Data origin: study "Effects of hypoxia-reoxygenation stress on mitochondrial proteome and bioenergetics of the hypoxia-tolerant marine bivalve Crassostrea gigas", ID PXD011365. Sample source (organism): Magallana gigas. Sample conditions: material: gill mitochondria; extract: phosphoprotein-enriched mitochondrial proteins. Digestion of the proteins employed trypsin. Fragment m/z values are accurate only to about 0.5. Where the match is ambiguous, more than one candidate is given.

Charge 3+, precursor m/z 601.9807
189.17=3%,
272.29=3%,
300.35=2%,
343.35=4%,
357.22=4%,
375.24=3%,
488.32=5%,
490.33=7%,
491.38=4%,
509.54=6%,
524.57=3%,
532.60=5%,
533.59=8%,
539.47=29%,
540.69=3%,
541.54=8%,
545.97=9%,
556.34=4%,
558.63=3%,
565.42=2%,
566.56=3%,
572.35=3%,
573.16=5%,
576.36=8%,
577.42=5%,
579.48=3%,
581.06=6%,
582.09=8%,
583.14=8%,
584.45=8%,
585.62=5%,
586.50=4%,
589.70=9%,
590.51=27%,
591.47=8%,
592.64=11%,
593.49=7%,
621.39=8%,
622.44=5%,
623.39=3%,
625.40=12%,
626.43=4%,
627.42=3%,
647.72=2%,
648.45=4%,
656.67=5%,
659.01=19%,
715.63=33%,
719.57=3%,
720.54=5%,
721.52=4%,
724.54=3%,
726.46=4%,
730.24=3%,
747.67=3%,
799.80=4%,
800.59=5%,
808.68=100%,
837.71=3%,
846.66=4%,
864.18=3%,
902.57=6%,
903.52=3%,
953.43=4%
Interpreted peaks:
* 189.17 = b2
* 375.24 = b3
* 488.32 = b4
* 539.47 = y13+++
* 545.97 = y9++
* 590.51 = b10++
* 625.40 = y5
* 626.43 = y5 13C
* 659.01 = y11++
* 715.63 = y12++
* 808.68 = y13++
* 953.43 = y8
Proposed peptide: STWLIIHDNVYDVTK - 99%
Molecular formula: C83H126N20O25
Calculated mass: 1802.9203 Da
Matched intensity: 50%